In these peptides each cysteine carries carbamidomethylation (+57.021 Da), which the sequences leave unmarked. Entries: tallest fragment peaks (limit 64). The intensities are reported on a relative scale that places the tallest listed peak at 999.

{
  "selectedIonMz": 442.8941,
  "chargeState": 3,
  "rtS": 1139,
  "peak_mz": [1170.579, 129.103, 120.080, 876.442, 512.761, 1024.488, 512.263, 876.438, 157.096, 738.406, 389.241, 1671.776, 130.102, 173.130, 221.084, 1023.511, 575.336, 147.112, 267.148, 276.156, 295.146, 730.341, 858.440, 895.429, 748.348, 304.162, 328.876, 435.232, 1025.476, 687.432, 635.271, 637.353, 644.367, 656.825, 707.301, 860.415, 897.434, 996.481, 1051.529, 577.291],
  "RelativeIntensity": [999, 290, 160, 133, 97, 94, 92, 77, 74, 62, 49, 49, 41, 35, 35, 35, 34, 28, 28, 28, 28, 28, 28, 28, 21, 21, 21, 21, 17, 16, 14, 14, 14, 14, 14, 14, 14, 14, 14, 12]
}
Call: GVFFSERDLEK [almost certain]
Chemical formula: C60H91N15O19 | Calculated monoisotopic mass: 1325.6616 Da | Intensity explained: 75% | Backbone bonds with an ion: 6 of 10 | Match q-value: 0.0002 | Precursor neutral mass: 1325.660 Da | Order not shown by the fragments: G1-V2, S5-D8
Assigned peaks:
y9	1170.58
a2	129.10
imm F	120.08
y7	876.44
y8++ iso1	512.76
y8++	512.26
b2	157.10
y3	389.24
y8	1023.51
y1	147.11
int FF-CO	267.15
y2	276.16
int FF	295.15
y7-H2O	858.44
b3	304.16
b9	1051.53
y9-NH3++	577.29

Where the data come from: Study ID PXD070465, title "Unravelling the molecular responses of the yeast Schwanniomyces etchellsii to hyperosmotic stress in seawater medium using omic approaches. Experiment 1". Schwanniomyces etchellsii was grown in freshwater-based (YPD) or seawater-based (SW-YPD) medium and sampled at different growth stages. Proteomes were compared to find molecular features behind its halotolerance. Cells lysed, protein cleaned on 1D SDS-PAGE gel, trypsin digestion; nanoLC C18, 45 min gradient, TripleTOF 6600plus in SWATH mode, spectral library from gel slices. Conditions of this sample: organism: Schwanniomyces etchellsii; strain: CECT 11406; material: yeast cells. The enzyme used for digestion was trypsin. Spectra were acquired on TripleTOF 6600+.